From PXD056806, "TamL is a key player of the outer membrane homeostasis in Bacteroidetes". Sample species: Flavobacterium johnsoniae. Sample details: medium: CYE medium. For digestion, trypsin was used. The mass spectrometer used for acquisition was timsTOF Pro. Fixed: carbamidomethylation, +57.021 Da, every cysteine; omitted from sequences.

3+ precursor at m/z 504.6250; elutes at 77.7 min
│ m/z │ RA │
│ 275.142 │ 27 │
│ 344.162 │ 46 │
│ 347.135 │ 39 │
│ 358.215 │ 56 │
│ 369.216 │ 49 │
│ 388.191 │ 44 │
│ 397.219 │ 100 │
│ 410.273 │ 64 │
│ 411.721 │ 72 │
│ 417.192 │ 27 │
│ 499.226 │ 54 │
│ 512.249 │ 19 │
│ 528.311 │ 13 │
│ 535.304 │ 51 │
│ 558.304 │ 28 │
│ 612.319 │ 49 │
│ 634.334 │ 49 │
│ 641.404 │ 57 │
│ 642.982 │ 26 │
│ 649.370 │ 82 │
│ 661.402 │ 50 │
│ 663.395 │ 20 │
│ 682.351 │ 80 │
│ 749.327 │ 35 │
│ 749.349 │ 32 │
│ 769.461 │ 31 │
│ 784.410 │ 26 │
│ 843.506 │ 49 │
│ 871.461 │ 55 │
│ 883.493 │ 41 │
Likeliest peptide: TIPGNFIGALIGPGGK (confidence 90%)
PTMs: none
Bonds covered: 6 of 15
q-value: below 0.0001
Species: Flavobacterium johnsoniae
Marked peaks: y4 at 358.215 | y6 +IG at 528.311 | y7 +L at 641.404 | y9 +GA at 769.461 | y14^2 at 649.370 | b4 at 369.216 | b9 at 871.461 | b6-H2O at 612.319